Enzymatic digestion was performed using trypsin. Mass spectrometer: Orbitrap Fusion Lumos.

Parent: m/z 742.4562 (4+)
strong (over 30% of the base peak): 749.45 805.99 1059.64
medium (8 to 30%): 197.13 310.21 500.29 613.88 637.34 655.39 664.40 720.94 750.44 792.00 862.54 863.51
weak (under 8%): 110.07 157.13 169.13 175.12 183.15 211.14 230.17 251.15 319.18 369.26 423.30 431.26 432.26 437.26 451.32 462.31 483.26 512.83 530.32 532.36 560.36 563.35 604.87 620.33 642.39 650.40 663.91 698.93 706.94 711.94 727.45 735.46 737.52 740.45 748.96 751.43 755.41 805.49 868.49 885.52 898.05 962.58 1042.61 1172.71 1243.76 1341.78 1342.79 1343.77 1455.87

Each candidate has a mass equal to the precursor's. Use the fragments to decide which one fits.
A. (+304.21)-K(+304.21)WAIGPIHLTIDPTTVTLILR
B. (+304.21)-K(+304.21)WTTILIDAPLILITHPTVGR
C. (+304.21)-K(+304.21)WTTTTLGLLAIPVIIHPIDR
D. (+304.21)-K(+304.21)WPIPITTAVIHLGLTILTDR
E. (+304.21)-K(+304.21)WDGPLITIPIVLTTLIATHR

Candidate C: (+304.21)-K(+304.21)WTTTTLGLLAIPVIIHPIDR. The matched b and y ions number 6 for A, 7 for B, 23 for C, 4 for D and 4 for E.

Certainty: fairly confident
Fragment ions: b8++ = 749.45, y9+ = 1059.64, b9++ = 805.99, b6++ = 664.40, y4+ = 500.29, b7++ = 720.94, y5+ = 637.34, PV internal = 197.13, b6-H2O++ = 655.39, y7+ = 863.51, b10++ = 862.54, b5++ = 613.88, IPV internal = 310.21, PV-CO internal = 169.13, y1+ = 175.12, imm. H = 110.07, b7-H2O++ = 711.94, b4++ = 563.35, PVIIH internal = 560.36, b8-H2O++ = 740.45, b11++ = 898.05, b3++ = 512.83, y8+ = 962.58, y9++ = 530.32, b5-H2O++ = 604.87, IPVI internal = 423.30, y5++ = 319.18, y9-NH3+ = 1042.61, y4-NH3+ = 483.26, b2++ = 462.31, y11+ = 1243.76, y13++ = 735.46, IH internal = 251.15, b1++ = 369.26, y7++ = 432.26, IP-CO internal = 183.15, IP internal = 211.14, b1+ = 737.52